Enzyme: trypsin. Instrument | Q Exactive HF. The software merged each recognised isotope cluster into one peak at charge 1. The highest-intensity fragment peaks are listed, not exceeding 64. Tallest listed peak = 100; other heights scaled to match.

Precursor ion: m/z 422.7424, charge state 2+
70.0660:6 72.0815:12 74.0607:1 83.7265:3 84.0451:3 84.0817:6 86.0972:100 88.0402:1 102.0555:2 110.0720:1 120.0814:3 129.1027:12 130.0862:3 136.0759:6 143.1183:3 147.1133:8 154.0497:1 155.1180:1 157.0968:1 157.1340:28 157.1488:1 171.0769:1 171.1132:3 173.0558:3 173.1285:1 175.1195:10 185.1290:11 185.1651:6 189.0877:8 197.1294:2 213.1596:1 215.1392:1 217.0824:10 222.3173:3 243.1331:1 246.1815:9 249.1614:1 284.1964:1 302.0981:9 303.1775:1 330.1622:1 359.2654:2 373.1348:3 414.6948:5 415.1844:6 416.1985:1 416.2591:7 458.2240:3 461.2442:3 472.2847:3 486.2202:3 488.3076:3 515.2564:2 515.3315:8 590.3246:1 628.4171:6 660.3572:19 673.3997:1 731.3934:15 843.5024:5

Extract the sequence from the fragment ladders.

Precursor record: m/z 422.7424 | charge 2+ | neutral mass 843.470 Da.

y series read C-terminus first; origin at water plus a proton (19.018):
y1 147.1133: +128.0955 = K
y2 246.1815: +99.0682 = V
y3 359.2654: +113.0839 = L/I
y4 488.3076: +129.0422 = E
y6 660.3572: +172.0496 = a gap that may be D + G (this step gives no order)
y7 731.3934: +71.0362 = A
Subtracting the last y ion from MH+: 113.08 = L/I

b ions, from the N-terminus, starting at a proton (1.007):
b2 185.1290: +184.1217 = a gap that may be A + L/I (this step gives no order)
b? 486.2202: +301.0912 = a gap that may be D + W (this step gives no order)
Spacing between the final b ion and MH+ minus water: 340.25 = a gap, left open

Result: LA(172.0496 Da)ELVK, incomplete where a mass is shown. Read L as L or I.

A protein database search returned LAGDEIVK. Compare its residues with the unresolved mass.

The gap of 172.0496 is GD, calculated 172.048.
The whole peptide comes to 843.470 Da, against 843.470 measured.

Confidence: very strong
Annotation:
y1	147.1133
y2	246.1815
y3	359.2654
y4	488.3076
y6	660.3572
y7	731.3934
b2	185.1290
b5	486.2202
y1-H2O	129.1027
y1-NH3	130.0862
a2	157.1340
a5	458.2240
internal-GD	173.0558
internal-IV-CO	185.1651
internal-IV	213.1596
internal-EI-CO	215.1392
internal-EI	243.1331
internal-GDE	302.0981
internal-AGDE	373.1348
internal-GDEI	415.1844
imm. V	72.0815
imm. E-H2O	84.0451
imm. K-NH3	84.0817
imm. L/I	86.0972
imm. D	88.0402
imm. E	102.0555